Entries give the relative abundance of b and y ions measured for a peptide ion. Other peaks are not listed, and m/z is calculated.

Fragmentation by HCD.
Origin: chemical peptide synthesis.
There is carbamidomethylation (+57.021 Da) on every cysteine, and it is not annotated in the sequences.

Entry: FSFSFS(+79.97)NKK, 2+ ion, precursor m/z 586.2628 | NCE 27
147.113 Th / 20.0 y(1)+
235.108 Th / 100.0 b(2)+
275.208 Th / 4.0 y(2)+
382.176 Th / 4.0 b(3)+
389.251 Th / 8.0 y(3)+
469.208 Th / 39.0 b(4)+
512.729 Th / 24.0 y(8)++
556.249 Th / 10.0 y(4)+
703.317 Th / 5.0 y(5)+
790.349 Th / 44.0 y(6)+
937.418 Th / 46.0 y(7)+
1024.450 Th / 24.0 y(8)+

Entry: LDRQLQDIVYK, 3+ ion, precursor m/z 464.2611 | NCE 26
147.113 Th / 10.0 y(1)+
229.118 Th / 6.0 b(2)+
257.143 Th / 2.0 b(4)++
310.176 Th / 14.0 y(2)+
377.714 Th / 6.0 b(6)++
409.245 Th / 10.0 y(3)+
435.227 Th / 14.0 b(7)++
513.278 Th / 8.0 b(4)+
522.329 Th / 7.0 y(4)+
581.833 Th / 8.0 y(9)++
622.835 Th / 2.0 b(10)++
626.362 Th / 8.0 b(5)+
637.356 Th / 24.0 y(5)+
639.346 Th / 100.0 y(10)++
765.414 Th / 10.0 y(6)+
869.448 Th / 7.0 b(7)+

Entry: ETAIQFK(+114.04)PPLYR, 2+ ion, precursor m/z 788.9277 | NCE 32
175.119 Th / 6.0 y(1)+
231.098 Th / 3.0 b(2)+
302.135 Th / 19.0 b(3)+
338.182 Th / 3.0 y(2)+
415.219 Th / 5.0 b(4)+
451.266 Th / 1.0 y(3)+
517.793 Th / 2.0 y(7)++
543.277 Th / 3.0 b(5)+
548.319 Th / 6.0 y(4)+
638.364 Th / 2.0 y(9)++
645.372 Th / 100.0 y(5)+
690.346 Th / 2.0 b(6)+
887.510 Th / 29.0 y(6)+
932.484 Th / 2.0 b(7)+
1034.578 Th / 46.0 y(7)+
1162.637 Th / 49.0 y(8)+
1275.721 Th / 6.0 y(9)+
1346.758 Th / 3.0 y(10)+

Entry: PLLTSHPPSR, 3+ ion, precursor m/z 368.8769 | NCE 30
175.119 Th / 8.0 y(1)+
180.106 Th / 1.0 y(3)++
211.144 Th / 13.0 b(2)+
228.632 Th / 26.0 y(4)++
262.151 Th / 2.0 y(2)+
297.161 Th / 11.0 y(5)++
324.228 Th / 3.0 b(3)+
340.677 Th / 4.0 y(6)++
359.204 Th / 33.0 y(3)+
391.201 Th / 9.0 y(7)++
425.276 Th / 2.0 b(4)+
447.743 Th / 10.0 y(8)++
456.257 Th / 100.0 y(4)+
504.285 Th / 4.0 y(9)++
512.308 Th / 2.0 b(5)+
593.315 Th / 7.0 y(5)+
680.347 Th / 10.0 y(6)+
781.395 Th / 14.0 y(7)+
894.479 Th / 1.0 y(8)+

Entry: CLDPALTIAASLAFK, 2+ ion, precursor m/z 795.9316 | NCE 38
147.113 Th / 27.0 y(1)+
274.122 Th / 67.0 b(2)+
294.181 Th / 35.0 y(2)+
365.218 Th / 78.0 y(3)+
389.149 Th / 100.0 b(3)+
478.302 Th / 34.0 y(4)+
557.239 Th / 7.0 b(5)+
565.334 Th / 40.0 y(5)+
636.372 Th / 29.0 y(6)+
670.323 Th / 7.0 b(6)+
707.409 Th / 57.0 y(7)+
820.493 Th / 29.0 y(8)+
921.540 Th / 43.0 y(9)+
1034.625 Th / 22.0 y(10)+
1105.662 Th / 7.0 y(11)+
1202.714 Th / 30.0 y(12)+
1317.741 Th / 5.0 y(13)+

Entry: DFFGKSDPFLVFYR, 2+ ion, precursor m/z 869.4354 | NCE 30
175.119 Th / 7.0 y(1)+
263.103 Th / 2.0 b(2)+
338.182 Th / 4.0 y(2)+
410.171 Th / 3.0 b(3)+
485.251 Th / 15.0 y(3)+
584.319 Th / 9.0 y(4)+
595.287 Th / 3.0 b(5)+
682.320 Th / 4.0 b(6)+
697.403 Th / 5.0 y(5)+
797.346 Th / 34.0 b(7)+
844.472 Th / 2.0 y(6)+
941.524 Th / 100.0 y(7)+
1041.468 Th / 3.0 b(9)+
1056.551 Th / 13.0 y(8)+
1143.583 Th / 11.0 y(9)+
1154.552 Th / 3.0 b(10)+
1253.620 Th / 5.0 b(11)+
1400.688 Th / 1.0 b(12)+

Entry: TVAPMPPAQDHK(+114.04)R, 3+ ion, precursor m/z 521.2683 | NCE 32
175.119 Th / 2.0 y(1)+
201.123 Th / 18.0 b(2)+
272.160 Th / 3.0 b(3)+
417.257 Th / 1.0 y(2)+
434.723 Th / 1.0 y(6)++
483.249 Th / 14.0 y(7)++
531.776 Th / 100.0 y(8)++
554.316 Th / 5.0 y(3)+
597.307 Th / 5.0 b(6)+
645.822 Th / 3.0 y(10)++
669.343 Th / 2.0 y(4)+
681.341 Th / 4.0 y(11)++
797.401 Th / 2.0 y(5)+
868.438 Th / 3.0 y(6)+
965.491 Th / 11.0 y(7)+
1062.544 Th / 11.0 y(8)+
1193.584 Th / 2.0 y(9)+

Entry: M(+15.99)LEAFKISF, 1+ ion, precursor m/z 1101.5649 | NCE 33
261.127 Th / 73.6 b(2)+
390.169 Th / 72.4 b(3)+
461.206 Th / 100.0 b(4)+
494.297 Th / 66.7 y(4)+
608.275 Th / 51.7 b(5)+
641.366 Th / 24.1 y(5)+
712.403 Th / 10.3 y(6)+
736.370 Th / 19.5 b(6)+
849.454 Th / 62.1 b(7)+
936.486 Th / 21.8 b(8)+

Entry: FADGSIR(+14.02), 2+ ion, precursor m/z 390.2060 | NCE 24
189.135 Th / 4.0 y(1)+
219.113 Th / 24.0 b(2)+
302.219 Th / 2.0 y(2)+
334.140 Th / 4.0 b(3)+
389.251 Th / 3.0 y(3)+
446.272 Th / 26.0 y(4)+
561.299 Th / 100.0 y(5)+
632.336 Th / 43.0 y(6)+

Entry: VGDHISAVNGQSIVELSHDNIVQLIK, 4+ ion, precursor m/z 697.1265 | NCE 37
147.113 Th / 33.0 y(1)+
157.097 Th / 2.0 b(2)+
260.197 Th / 28.0 y(2)+
272.124 Th / 2.0 b(3)+
340.672 Th / 3.0 b(7)++
373.281 Th / 15.0 y(3)+
390.206 Th / 4.0 b(8)++
409.183 Th / 28.0 b(4)+
447.227 Th / 4.0 b(9)++
475.738 Th / 17.0 b(10)++
501.340 Th / 18.0 y(4)+
522.267 Th / 41.0 b(5)+
540.314 Th / 19.0 y(9)++
583.283 Th / 3.0 b(12)++
583.830 Th / 15.0 y(10)++
600.408 Th / 16.0 y(5)+
609.299 Th / 22.0 b(6)+
640.372 Th / 16.0 y(11)++
680.336 Th / 100.0 b(7)+
704.893 Th / 23.0 y(12)++
713.492 Th / 4.0 y(6)+
754.428 Th / 32.0 y(13)++
762.389 Th / 2.0 b(22)+++
779.405 Th / 57.0 b(8)+
810.970 Th / 11.0 y(14)++
827.535 Th / 9.0 y(7)+
854.486 Th / 16.0 y(15)++
880.464 Th / 5.0 b(25)+++
893.448 Th / 10.0 b(9)+
942.562 Th / 18.0 y(8)+
947.026 Th / 3.0 y(17)++
950.469 Th / 17.0 b(10)+
1078.528 Th / 3.0 b(11)+
1079.621 Th / 14.0 y(9)+
1166.653 Th / 24.0 y(10)+
1279.737 Th / 8.0 y(11)+
1408.779 Th / 8.0 y(12)+
1507.848 Th / 3.0 y(13)+

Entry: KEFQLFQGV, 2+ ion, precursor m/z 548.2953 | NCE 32
118.086 Th / 51.0 y(1)+
175.108 Th / 86.0 y(2)+
258.145 Th / 11.0 b(2)+
267.140 Th / 7.0 b(4)++
303.166 Th / 23.0 y(3)+
323.682 Th / 3.0 b(5)++
397.216 Th / 5.0 b(6)++
405.213 Th / 17.0 b(3)+
450.235 Th / 11.0 y(4)+
489.756 Th / 8.0 b(8)++
533.272 Th / 39.0 b(4)+
563.319 Th / 4.0 y(5)+
646.356 Th / 100.0 b(5)+
793.424 Th / 62.0 b(6)+
921.483 Th / 33.0 b(7)+
978.504 Th / 15.0 b(8)+